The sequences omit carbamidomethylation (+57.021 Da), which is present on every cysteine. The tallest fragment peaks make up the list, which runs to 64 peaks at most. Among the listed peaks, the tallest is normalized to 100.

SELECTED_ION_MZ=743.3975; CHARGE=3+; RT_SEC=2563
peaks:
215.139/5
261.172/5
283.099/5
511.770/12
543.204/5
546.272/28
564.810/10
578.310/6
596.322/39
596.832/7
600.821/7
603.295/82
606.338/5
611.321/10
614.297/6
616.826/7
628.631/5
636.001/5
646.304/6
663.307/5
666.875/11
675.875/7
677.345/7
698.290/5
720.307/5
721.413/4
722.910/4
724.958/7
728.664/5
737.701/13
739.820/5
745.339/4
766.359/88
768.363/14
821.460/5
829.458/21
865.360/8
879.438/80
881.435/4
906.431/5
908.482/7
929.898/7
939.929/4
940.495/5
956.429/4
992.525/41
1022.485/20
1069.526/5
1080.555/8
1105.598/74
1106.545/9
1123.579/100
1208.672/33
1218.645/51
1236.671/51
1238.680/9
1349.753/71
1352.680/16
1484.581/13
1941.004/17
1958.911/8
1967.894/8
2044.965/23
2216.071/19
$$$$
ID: LIGHGIETSNTLLLYGMPGGGK
Confidence: highly likely
Molecular formula: C99H162N26O30S
Monoisotopic mass: 2227.1671 Da
Intensity explained: 64%
Bond coverage: 9 of 21
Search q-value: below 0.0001
Observed mass: 2227.171 Da
Matched peaks: 215.139 is int TL; 511.770 is b10²⁺; 546.272 is y6; 603.295 is y7; 722.910 is b14-H2O²⁺; 766.359 is y8; 821.460 is b8; 879.438 is y9; 908.482 is b9; 992.525 is y10; 1105.598 is y11; 1106.545 is b11-NH3; 1123.579 is b11; 1208.672 is a12; 1218.645 is b12-H2O; 1236.671 is b12; 1349.753 is b13

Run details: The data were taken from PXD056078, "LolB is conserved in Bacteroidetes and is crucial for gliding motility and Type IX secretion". Biological source: Flavobacterium johnsoniae. Proteolytic enzyme: trypsin. MS used: timsTOF Pro.